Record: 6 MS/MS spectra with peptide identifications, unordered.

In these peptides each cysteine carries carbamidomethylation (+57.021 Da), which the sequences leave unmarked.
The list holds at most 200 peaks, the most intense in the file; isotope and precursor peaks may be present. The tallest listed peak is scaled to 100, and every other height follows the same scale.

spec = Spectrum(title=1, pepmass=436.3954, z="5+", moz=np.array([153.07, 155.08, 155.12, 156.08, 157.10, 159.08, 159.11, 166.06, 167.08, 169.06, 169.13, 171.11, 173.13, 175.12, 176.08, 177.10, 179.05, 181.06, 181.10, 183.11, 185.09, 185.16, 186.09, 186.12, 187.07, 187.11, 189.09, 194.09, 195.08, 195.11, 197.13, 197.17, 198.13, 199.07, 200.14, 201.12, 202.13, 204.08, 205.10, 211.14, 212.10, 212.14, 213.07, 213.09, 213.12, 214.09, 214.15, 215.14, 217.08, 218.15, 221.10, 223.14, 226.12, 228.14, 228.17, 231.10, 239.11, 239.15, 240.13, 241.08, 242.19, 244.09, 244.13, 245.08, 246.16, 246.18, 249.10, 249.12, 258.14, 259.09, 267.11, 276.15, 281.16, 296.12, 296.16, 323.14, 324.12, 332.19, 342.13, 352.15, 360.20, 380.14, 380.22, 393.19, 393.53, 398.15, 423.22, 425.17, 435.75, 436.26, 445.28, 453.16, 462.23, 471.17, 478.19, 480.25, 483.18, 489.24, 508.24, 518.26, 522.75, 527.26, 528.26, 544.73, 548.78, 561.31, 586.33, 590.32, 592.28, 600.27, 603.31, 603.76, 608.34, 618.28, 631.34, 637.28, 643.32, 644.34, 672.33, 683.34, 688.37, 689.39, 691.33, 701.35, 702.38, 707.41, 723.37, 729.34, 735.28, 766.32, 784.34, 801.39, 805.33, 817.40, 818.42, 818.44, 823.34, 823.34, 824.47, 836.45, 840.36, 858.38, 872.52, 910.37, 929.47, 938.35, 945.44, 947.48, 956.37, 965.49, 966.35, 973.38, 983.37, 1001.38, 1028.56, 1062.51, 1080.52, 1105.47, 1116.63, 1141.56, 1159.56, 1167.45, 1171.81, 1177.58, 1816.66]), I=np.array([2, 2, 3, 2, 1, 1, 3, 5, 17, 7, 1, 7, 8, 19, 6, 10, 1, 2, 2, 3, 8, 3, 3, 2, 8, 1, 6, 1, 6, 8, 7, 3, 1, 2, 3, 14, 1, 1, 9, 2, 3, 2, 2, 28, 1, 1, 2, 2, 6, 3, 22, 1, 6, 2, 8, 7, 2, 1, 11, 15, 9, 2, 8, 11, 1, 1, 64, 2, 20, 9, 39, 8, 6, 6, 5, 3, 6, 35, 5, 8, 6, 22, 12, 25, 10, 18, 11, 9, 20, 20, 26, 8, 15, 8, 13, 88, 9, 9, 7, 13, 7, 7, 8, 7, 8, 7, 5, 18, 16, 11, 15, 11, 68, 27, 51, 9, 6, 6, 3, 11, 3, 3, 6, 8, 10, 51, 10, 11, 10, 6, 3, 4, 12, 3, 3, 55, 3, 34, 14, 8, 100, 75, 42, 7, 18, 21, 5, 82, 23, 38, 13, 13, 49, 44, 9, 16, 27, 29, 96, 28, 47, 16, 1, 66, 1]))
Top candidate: EHMKEEGCPDEEVKGFEK [confident]
Elemental formula: C91H140N24O34S2 | Mass error: +0.0 ppm | Matched intensity: 47% | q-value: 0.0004 | Residues the ladder does not order: E1-H2, K4-E6, G7-C8, E17-K18
Fragment annotation:
480.25 y4
947.48 y8-H2O
608.34 y5
1177.58 y10
249.10 b2-H2O
818.44 y7-H2O
707.41 y6
983.37 b8-H2O
1159.56 y10-H2O
1001.38 b8
267.11 b2
965.49 y8
823.34 b7-H2O
213.09 int(PD)
1080.52 y9
393.19 y10+++
380.14 b3-H2O
258.14 y2-H2O
398.15 b3
1062.51 y9-H2O
241.08 int(EE-H2O)
462.23 y4-H2O
423.22 y3
245.08 int(DE)
393.53 y10+++ M+1
177.10 int(GF-CO)
259.09 int(EE)
637.28 b5-H2O
205.10 int(GF)
276.15 y2
471.17 int(PDEE)
836.45 y7
228.17 int(VK)
187.07 int(EG)
185.09 int(PD-CO)
508.24 b4-H2O
231.10 int(EE-CO)
169.06 int(EG-H2O)
217.08 int(DE-CO)
766.32 b6-H2O
324.12 int(PDE-H2O)
342.13 int(PDE)
296.16 y5-NH3++
784.34 b6
689.39 y6-H2O
239.11 a2
186.12 int(KG)
214.09 int(PD) M+1
159.08 int(EG-CO)

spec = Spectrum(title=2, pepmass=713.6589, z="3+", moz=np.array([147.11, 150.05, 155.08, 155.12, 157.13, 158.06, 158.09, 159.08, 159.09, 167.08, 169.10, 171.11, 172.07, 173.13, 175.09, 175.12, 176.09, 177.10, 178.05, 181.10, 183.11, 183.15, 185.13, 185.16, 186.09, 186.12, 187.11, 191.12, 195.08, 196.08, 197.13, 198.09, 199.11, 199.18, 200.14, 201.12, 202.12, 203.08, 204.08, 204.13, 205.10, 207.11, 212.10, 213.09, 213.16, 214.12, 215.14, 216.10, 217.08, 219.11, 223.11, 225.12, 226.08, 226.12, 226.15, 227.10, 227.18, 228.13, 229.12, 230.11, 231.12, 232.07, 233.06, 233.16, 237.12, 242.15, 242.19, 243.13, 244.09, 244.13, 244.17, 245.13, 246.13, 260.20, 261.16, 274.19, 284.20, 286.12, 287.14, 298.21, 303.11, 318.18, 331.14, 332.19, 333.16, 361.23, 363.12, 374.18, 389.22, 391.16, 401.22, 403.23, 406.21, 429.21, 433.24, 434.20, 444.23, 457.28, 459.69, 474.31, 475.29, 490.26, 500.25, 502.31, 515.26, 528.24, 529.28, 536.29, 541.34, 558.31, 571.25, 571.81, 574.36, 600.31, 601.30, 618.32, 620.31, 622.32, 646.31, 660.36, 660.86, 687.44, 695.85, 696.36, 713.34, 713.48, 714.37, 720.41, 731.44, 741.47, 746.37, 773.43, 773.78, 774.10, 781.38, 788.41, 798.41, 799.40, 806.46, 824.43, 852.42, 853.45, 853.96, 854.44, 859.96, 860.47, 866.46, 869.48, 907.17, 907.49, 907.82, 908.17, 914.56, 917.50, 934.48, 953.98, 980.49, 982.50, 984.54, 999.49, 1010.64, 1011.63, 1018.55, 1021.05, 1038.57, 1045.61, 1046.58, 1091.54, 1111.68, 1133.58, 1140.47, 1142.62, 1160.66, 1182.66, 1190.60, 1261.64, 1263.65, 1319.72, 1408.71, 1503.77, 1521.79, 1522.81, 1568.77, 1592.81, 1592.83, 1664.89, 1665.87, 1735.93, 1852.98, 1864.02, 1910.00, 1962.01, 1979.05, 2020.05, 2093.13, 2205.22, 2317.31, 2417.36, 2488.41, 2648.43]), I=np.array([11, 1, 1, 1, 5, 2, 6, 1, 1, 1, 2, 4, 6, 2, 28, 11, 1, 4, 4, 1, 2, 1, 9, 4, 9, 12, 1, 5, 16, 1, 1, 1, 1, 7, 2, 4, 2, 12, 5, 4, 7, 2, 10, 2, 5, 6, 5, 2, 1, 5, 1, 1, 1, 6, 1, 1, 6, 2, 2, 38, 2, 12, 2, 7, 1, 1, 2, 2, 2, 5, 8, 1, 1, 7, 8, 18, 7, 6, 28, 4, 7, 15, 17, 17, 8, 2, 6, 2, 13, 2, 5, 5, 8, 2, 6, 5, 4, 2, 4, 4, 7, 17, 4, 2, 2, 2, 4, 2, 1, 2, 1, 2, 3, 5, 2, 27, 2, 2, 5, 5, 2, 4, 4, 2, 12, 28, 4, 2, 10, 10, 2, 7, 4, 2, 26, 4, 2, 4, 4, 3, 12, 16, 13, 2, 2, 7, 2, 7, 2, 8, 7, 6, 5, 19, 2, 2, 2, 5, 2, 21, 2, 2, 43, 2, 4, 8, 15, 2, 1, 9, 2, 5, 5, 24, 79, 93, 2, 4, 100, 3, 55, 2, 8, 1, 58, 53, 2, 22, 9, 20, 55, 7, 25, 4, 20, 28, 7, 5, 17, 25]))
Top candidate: NAFEGFNCSLFAYGQTGAGK [fairly confident]
Elemental formula: C95H135N25O30S | Mass error: +1.0 ppm | Matched intensity: 10% | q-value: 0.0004 | Residues the ladder does not order: N1-A2, E4-C8, S9-L10, G14-Q15, G17-A18
Fragment annotation:
618.32 y7
781.38 y8
999.49 y10
332.19 y4
186.12 y2-H2O
852.42 y9
147.11 y1
186.09 b2
333.16 b3
158.09 a2
433.24 y5
600.31 y12++
500.25 y10++
204.13 y2
1140.47 b10
601.30 y7-NH3
187.11 y2-NH3

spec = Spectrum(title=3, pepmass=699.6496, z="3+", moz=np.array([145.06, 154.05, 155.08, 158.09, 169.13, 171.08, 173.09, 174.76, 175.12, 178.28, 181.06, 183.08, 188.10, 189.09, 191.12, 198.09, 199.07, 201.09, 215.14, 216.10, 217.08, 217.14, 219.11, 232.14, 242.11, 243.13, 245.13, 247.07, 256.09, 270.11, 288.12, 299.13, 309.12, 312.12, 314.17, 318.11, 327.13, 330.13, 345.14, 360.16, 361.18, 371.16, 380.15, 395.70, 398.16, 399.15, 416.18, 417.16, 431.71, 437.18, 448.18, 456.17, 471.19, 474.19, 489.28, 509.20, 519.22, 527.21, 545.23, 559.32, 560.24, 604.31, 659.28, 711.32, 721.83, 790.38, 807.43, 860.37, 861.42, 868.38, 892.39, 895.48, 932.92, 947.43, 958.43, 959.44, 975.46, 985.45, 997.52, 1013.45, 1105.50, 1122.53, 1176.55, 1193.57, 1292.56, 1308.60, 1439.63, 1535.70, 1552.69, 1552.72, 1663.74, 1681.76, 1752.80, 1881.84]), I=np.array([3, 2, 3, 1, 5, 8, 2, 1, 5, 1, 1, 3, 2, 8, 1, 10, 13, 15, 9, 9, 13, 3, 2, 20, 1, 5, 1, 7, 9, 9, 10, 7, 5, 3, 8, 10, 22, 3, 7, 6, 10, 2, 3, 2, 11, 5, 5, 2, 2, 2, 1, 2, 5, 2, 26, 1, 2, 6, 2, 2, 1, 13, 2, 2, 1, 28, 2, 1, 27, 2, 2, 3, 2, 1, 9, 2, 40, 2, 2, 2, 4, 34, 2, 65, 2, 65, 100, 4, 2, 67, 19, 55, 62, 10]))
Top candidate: AGSEAEIMDAFNAWDKEGR [confident]
Elemental formula: C89H133N25O32S | Mass error: +0.0 ppm | Matched intensity: 90% | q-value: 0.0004 | Residues the ladder does not order: G2-S3
Fragment annotation:
1439.63 y12
1552.72 y13
1193.57 y10
1308.60 y11
1752.80 y15
1681.76 y14
975.46 y8
1122.53 y9
790.38 y6
861.42 y7
489.28 y4
327.13 b4-H2O
232.14 y2
1663.74 y14-H2O
201.09 int(EA)
217.08 int(SE)
199.07 int(SE-H2O)
604.31 y5
398.16 b5-H2O
288.12 int(SEA)
1881.84 y16
318.11 int(MDA)
361.18 y3
198.09 b3-H2O
216.10 b3
958.43 y8-NH3
270.11 int(SEA-H2O)
215.14 int(EI-CO)
314.17 int(AEI)
189.09 int(SE-CO)
247.07 int(MD)
345.14 b4
527.21 b6-H2O
360.16 int(IMD)
243.13 int(EI)
175.12 y1
416.18 b5
1105.50 y9-NH3
1535.70 y13-NH3
312.12 int(EAE-H2O)
145.06 int(GS)
183.08 int(EA-H2O)
330.13 int(EAE)
217.14 int(IM-CO)
188.10 a3
711.32 y12-H2O++
173.09 int(EA-CO)
417.16 int(SEAE)
545.23 b6
395.70 y6++
932.92 y16-NH3++
219.11 int(AF)
1013.45 y18++
1176.55 y10-NH3
860.37 b16-NH3++
448.18 int(DAFN)
191.12 int(AF-CO)
158.09 y1-NH3
245.13 int(IM)

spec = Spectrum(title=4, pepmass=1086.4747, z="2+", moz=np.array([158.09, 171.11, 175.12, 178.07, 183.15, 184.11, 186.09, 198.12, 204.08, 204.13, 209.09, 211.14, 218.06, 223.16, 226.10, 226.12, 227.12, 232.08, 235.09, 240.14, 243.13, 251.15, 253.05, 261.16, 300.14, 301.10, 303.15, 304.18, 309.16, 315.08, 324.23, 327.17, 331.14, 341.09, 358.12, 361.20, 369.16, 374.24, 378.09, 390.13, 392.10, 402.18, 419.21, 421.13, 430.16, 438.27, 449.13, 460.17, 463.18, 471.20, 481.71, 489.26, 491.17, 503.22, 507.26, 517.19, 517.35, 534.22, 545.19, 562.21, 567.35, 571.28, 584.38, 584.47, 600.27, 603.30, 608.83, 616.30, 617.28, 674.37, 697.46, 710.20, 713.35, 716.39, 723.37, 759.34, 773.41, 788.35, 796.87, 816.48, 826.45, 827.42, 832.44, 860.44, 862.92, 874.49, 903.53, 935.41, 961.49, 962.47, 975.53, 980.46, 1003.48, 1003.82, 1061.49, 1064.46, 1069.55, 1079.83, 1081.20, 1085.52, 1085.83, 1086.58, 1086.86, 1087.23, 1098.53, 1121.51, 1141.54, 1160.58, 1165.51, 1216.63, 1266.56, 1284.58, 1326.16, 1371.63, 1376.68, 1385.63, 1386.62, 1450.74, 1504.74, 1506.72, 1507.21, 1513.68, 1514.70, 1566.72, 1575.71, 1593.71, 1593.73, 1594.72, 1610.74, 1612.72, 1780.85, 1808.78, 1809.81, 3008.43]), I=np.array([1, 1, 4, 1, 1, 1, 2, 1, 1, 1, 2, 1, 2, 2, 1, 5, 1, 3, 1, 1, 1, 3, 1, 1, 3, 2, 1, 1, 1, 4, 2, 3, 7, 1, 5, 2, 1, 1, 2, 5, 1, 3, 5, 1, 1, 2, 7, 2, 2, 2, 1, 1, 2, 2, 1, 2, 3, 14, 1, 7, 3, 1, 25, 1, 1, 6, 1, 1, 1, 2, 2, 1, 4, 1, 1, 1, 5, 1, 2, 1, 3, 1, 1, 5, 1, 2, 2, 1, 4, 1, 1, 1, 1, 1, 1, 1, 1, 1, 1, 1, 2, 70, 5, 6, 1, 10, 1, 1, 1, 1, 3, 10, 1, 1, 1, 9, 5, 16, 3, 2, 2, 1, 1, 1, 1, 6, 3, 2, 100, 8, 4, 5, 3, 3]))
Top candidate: ACCGLPQTYCTSGINQWR [confident]
Elemental formula: C90H138N28O29S3 | Mass error: +0.1 ppm | Matched intensity: 47% | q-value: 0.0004 | Residues the ladder does not order: A1-C2
Fragment annotation:
1610.74 y13
534.22 a5
1121.51 y9
1284.58 y10
1385.63 y11
331.14 int(CGL)
449.13 b4
562.21 b5
603.30 y4
1593.71 y13-NH3
773.41 y6
860.44 y7
226.12 int(PQ)
175.12 y1
1780.85 y15
961.49 y8
232.08 b2
1266.56 y10-H2O
327.17 int(PQT)
491.17 int(CCGL)
378.09 int(CCG)
218.06 int(CG)
1594.72 y13-NH3 M+1
796.87 y13-H2O++
361.20 y2
1513.68 y12
211.14 int(LP)
392.10 b3
309.16 int(PQT-H2O)
716.39 y5
158.09 y1-NH3
204.08 a2
198.12 int(PQ-CO)
489.26 y3
183.15 int(LP-CO)
171.11 int(GL)
227.12 int(PQ) M+1

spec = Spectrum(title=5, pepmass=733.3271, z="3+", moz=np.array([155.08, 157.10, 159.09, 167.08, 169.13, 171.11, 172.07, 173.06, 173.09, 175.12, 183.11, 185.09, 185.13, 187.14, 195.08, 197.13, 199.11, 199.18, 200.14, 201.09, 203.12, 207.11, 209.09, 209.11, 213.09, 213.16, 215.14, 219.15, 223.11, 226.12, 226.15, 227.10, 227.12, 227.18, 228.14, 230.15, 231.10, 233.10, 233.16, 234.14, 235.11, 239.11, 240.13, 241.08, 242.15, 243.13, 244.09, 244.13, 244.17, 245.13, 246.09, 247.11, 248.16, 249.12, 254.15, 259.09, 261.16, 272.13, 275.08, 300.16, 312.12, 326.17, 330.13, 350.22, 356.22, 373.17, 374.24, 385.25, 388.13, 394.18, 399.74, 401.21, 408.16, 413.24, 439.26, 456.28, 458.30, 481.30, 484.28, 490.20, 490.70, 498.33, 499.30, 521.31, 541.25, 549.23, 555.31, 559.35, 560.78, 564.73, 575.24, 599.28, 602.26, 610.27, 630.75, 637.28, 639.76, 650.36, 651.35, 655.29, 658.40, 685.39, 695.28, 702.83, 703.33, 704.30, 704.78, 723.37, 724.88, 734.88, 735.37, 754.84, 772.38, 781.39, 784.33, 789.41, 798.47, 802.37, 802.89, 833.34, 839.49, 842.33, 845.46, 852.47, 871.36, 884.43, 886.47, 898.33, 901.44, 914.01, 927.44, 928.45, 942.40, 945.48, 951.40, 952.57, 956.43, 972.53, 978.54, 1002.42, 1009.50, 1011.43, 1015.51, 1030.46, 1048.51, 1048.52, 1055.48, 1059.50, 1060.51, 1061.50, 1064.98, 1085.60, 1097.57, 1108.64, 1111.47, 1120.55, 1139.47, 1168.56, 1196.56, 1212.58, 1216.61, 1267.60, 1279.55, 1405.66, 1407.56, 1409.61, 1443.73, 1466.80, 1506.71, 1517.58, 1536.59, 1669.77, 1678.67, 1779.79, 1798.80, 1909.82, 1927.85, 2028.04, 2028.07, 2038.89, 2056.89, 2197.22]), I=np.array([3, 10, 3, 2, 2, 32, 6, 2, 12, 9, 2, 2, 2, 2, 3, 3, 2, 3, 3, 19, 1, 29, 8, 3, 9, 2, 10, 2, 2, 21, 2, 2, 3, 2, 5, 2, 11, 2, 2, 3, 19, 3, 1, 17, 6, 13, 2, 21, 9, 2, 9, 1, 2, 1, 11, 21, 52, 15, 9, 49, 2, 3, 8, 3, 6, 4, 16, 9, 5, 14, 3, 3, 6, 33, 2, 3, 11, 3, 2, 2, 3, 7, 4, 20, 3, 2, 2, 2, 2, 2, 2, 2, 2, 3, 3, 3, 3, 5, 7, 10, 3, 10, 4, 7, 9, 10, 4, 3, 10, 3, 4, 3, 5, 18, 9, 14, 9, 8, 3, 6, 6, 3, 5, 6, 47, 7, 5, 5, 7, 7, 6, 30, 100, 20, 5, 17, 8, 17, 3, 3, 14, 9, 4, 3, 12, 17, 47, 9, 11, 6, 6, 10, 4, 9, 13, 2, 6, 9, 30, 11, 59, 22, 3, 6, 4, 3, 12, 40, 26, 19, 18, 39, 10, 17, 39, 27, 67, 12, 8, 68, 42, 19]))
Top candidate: AAEEEYTHAHMFMEFLNK [confident]
Elemental formula: C98H140N24O30S2 | Mass error: -0.6 ppm | Matched intensity: 20% | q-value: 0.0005 | Residues the ladder does not order: A1-E3, E4-T7, N17-K18
Fragment annotation:
2038.89 y16-NH3
261.16 y2
928.45 y7
1196.56 y9
1909.82 y15-NH3
1267.60 y10
244.13 a3
521.31 y4
781.39 y6
1779.79 y14-H2O
374.24 y3
272.13 b3
703.33 y11++ M+1
1059.50 y8
330.13 int(AEE)
702.83 y11++
408.16 int(FME)
1139.47 b10
650.36 y5
388.13 int(EEE)
1002.42 b9
312.12 int(AEE-H2O)
245.13 a3 M+1

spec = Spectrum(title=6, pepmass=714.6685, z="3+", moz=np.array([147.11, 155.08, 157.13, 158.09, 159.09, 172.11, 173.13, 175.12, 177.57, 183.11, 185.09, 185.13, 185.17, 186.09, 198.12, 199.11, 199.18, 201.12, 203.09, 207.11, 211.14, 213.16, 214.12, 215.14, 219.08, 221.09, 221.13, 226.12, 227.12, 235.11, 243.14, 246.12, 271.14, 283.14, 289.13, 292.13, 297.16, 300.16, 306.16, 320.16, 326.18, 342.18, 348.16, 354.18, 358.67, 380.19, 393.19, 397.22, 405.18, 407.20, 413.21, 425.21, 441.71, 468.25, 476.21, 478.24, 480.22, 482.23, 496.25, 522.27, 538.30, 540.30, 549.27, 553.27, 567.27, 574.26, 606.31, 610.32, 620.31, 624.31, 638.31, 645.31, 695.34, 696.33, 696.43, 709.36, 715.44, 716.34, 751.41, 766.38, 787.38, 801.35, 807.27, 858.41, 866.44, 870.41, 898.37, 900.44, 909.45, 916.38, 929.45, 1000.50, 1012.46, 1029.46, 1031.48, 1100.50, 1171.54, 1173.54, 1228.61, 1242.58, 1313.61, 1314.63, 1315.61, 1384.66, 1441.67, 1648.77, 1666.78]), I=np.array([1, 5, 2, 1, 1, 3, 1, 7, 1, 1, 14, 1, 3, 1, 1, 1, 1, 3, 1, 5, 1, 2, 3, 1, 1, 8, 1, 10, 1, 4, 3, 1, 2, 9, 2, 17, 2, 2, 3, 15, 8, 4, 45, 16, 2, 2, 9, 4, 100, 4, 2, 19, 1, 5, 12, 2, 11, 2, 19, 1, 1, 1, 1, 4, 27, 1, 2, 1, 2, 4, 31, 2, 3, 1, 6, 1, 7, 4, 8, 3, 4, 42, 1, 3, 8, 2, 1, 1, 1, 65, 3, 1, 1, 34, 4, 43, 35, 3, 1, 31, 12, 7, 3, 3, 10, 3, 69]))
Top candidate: [Acetyl]-AAYGAPGAGAAAAAIDYASSSMR [confident]
Elemental formula: C91H140N26O32S | Mass error: -0.5 ppm | Matched intensity: 74% | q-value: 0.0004 | Residues the ladder does not order: A1-A2, P6-A8, Y17-S19
Fragment annotation:
405.18 b4
1666.78 y18
916.38 y8
348.16 b3
1100.50 y10
801.35 y7
1171.54 y11
1029.46 y9
1242.58 y12
425.21 int(PGAGAA)
292.13 int(AYG)
354.18 int(PGAGA)
320.16 a3
185.09 b2
476.21 b5
1313.61 y13
480.22 y4
226.12 int(GAP)
1441.67 y15
283.14 int(GAPG)
393.19 y3
221.09 int(YG)
175.12 y1
207.11 int(AY-CO)
155.08 int(PG)
235.11 int(AY)
1384.66 y14
1648.77 y18-H2O
306.16 y2
214.12 int(AAA)
297.16 int(APGA)
289.13 y2-NH3
271.14 int(AGAA)
157.13 int(AI-CO)
185.13 int(AI)
158.09 y1-NH3
898.37 y8-H2O
227.12 int(GAP) M+1
186.09 int(GAG)
219.08 int(SM)

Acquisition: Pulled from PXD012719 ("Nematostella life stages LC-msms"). Origin (species): Nematostella vectensis. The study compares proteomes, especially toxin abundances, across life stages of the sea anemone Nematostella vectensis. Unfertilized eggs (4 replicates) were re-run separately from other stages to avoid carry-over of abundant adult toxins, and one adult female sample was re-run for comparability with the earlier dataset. Cleaved with trypsin. What were the spectra measured on? Q Exactive. Fragments with a clear isotope pattern were recalculated as singly charged ions.